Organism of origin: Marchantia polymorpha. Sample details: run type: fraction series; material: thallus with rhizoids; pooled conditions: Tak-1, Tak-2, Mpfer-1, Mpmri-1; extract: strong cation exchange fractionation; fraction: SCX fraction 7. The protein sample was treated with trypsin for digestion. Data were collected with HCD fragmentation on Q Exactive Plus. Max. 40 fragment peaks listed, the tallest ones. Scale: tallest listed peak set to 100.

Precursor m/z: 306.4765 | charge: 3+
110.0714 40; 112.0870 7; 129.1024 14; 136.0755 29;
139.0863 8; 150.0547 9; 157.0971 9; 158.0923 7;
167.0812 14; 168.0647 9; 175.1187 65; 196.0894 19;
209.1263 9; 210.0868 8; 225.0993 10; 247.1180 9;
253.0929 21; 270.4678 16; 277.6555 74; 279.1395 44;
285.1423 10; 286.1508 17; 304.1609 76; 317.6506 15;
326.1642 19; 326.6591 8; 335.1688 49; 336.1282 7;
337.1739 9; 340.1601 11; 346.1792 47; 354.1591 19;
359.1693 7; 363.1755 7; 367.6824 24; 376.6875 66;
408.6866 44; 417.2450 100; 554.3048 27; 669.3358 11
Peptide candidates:
1. TM[+15.9949]DHLER | very high
Modified residues: oxidation on M2
Molecular formula: C36H60N12O14S
Calculated monoisotopic mass: 916.4073 Da
Mass error: +0.4 ppm
Explained intensity: 66%
Observed mass: 916.408 Da
Residues the ladder does not order: none
Peak identities: y1 175.12, y2 304.16, y3 417.25, y3++ 209.13, y4 554.30, y4++ 277.66, y5 669.34, y5++ 335.17, y6++ 408.69, y1-NH3 158.09, y2-H2O 286.15, y5-H2O++ 326.16, y5-NH3++ 326.66, y6-CH4SO++ 376.69, p-CH4SO+++ 285.14, DH-CO internal 225.10, DH internal 253.09, imm(H) 110.07, imm(R-NH3) 112.09